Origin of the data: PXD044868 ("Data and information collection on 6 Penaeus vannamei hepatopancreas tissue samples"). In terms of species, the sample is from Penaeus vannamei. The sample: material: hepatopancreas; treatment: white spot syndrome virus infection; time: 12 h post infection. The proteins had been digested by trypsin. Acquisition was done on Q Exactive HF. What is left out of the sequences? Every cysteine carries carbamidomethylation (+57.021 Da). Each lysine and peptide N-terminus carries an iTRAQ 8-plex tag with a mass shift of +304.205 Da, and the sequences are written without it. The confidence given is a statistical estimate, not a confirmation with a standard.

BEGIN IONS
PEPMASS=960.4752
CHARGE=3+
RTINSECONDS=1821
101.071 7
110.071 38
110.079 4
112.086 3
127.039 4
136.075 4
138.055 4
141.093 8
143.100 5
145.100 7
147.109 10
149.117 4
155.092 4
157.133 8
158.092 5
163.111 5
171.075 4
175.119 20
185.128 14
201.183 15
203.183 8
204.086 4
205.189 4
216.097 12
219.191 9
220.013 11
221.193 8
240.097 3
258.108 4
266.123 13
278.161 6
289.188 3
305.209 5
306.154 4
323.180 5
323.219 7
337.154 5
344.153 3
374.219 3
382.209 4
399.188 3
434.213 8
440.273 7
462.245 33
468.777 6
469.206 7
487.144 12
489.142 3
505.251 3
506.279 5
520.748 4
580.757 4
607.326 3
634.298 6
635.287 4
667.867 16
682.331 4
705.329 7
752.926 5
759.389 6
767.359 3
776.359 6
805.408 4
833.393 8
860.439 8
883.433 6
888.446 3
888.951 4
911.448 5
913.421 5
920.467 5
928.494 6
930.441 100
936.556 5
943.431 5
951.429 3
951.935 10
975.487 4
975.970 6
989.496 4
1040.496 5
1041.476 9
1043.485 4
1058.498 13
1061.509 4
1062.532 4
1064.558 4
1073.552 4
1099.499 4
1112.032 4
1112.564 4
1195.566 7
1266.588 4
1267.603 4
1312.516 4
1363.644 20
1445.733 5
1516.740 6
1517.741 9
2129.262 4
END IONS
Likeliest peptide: LASQQETGYYAPAHQPGAAGDWTR
Confidence: very high, 99%
Mods: only the fixed ones
Calculated monoisotopic mass: 2878.3941 Da
Bond coverage: 12 of 23
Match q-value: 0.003
Measured neutral mass: 2878.404 Da
Residues the ladder does not order: L1-Y10, G20-D21, W22-T23
Assignments: Imm-Q at 101.071 | Imm-H at 110.071 | Imm-R-NH3 at 112.086 | Imm-Y at 136.075 | y1-NH3 at 158.092 | y1 at 175.119 | internal SQ at 216.097 | internal QE-H2O at 240.097 | internal QE at 258.108 | internal HQ at 266.123 | internal PAH at 306.154 | internal SQQ at 344.153 | internal PAHQ at 434.213 | y3 at 462.245 | internal PGAAGD at 469.206 | y10-H2O(2+) at 520.748 | y5 at 634.298 | y13(2+) at 682.331 | y6 at 705.329 | y7 at 776.359 | y8 at 833.393 | b14(2+) at 911.448 | y9-NH3 at 913.421 | y9 at 930.441 | y18-NH3(2+) at 951.429 | b15(2+) at 975.487 | y10-H2O at 1040.496 | y10-NH3 at 1041.476 | y10 at 1058.498 | y11 at 1195.566 | y12 at 1266.588 | y13 at 1363.644 | b10 at 1445.733 | b11 at 1516.740 | b11 iso1 at 1517.741